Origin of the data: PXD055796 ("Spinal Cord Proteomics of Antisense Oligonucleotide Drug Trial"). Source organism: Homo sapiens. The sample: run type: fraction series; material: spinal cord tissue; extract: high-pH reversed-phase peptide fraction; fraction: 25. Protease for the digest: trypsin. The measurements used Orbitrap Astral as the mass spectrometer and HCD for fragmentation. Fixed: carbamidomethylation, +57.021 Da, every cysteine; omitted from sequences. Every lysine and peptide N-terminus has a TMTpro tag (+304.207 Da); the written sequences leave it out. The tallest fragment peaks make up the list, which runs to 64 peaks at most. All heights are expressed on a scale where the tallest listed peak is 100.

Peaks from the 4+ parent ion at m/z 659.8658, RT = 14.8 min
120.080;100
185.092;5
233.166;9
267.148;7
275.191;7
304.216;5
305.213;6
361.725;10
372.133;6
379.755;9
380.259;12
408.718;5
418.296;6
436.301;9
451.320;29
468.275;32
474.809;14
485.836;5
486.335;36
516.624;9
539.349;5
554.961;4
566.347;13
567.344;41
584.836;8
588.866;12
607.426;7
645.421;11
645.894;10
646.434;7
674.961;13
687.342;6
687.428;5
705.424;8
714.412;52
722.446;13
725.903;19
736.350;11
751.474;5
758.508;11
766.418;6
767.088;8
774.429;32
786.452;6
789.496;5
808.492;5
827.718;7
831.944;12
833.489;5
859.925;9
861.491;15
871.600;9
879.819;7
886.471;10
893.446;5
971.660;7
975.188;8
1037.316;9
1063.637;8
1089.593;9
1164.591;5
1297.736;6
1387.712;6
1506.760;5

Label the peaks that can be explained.
120.080  F immonium
714.412  b3
567.344  b2
468.275  b1
774.429  y10(2+)
451.320  y1
725.903  y9(2+)
861.491  b4
474.809  y5(2+)
722.446  y3
831.944  y11(2+)
588.866  y7(2+)
361.725  y3(2+)
645.894  y8(2+)
1089.593  b6
516.624  y10(3+)
1063.637  y6
705.424  y3-NH3
607.426  y2
372.133  PCN internal
305.213  whole tag
833.489  a4
304.216  y2(2+)
539.349  a2
554.961  y11(3+)

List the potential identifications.
YVFFLDPCNLDLIN(+0.98)RK, probability 99%

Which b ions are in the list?
b1, b2, b3, b4 and b6.

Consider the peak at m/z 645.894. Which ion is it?
m/z 645.894 is y8(2+): the last 8 residues (NLDLINRK), charge 2+.

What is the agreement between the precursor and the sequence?
The calculated value is m/z 659.8655, and the resulting error is +0.4 ppm.